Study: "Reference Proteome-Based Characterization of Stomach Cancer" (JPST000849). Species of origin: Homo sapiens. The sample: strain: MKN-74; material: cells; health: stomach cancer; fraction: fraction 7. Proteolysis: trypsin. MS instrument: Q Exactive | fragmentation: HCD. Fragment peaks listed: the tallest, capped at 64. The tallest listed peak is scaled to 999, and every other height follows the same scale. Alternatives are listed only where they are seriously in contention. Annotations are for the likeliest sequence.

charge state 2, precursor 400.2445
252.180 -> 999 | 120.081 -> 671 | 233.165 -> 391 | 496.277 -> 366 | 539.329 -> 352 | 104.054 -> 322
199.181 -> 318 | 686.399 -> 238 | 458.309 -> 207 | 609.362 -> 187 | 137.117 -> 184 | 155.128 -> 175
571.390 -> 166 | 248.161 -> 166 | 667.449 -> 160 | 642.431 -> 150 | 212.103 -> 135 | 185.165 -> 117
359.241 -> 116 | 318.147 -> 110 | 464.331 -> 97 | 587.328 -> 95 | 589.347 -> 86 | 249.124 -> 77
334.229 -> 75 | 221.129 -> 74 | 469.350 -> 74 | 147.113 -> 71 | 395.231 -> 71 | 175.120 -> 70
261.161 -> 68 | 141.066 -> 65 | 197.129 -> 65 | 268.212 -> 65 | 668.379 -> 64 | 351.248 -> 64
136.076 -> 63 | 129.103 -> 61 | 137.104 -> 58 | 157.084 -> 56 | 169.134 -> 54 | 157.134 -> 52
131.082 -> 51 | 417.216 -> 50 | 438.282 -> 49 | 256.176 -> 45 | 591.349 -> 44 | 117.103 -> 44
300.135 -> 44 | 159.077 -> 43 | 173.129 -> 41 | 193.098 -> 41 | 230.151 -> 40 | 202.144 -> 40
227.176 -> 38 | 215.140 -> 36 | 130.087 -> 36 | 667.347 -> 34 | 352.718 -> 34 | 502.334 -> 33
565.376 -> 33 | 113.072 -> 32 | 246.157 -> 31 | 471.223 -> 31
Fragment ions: 155.128 (y_1 +K[Label:13C(6)15N(2)]), 252.180 (y_2 +P), 351.248 (y_3 +V), 438.282 (y_4 +S), 539.329 (y_5 +T), 686.399 (y_6 +F), 261.161 (b_2 +IF), 137.117 (y_1-H2O), 233.165 (a_2), 120.081 (imm(F))
Rank 1: IFTSVPK[Label:13C(6)15N(2)] (99%)
Mods: a heavy SILAC label on K7 | Chemical formula: C32[13C]6H62N6[15N]2O10 | Monoisotopic mass: 798.4731 Da | Explained intensity: 40% | Backbone bonds with an ion: 6 of 6 | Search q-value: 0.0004 | Stretches of unproven order: none